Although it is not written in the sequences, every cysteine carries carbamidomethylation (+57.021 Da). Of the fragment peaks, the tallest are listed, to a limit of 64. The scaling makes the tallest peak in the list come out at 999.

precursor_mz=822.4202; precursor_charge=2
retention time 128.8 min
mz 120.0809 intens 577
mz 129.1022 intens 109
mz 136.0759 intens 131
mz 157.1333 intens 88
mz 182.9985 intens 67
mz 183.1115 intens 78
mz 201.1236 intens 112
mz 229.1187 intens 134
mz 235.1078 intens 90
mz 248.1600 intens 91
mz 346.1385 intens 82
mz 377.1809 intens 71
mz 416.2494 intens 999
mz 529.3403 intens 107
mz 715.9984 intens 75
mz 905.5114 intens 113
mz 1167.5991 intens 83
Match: LDFTDFTQFLPATK (0.90)
Calculated mass: 1642.8243 Da | Bond coverage: 6 of 13 | From protein: 3'-5' exonuclease DinG (dinG, A0AAX1K382) | Protein positions: 583-596 | Observed mass: 1642.826 Da | Order taken from the database: L1-D2, F3-T4, D5-F6, T7-F9, P11-A12, T13-K14
Fragment annotation:
120.0809: Imm-F
129.1022: y1-18
201.1236: a2
229.1187: b2
248.1600: y2
377.1809: internal FTQ
416.2494: y4
529.3403: y5
905.5114: y8
1167.5991: y10

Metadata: The biological source of the sample is Streptococcus mutans serotype C. Digestion was done with trypsin. MS/MS acquired on Q Exactive HF.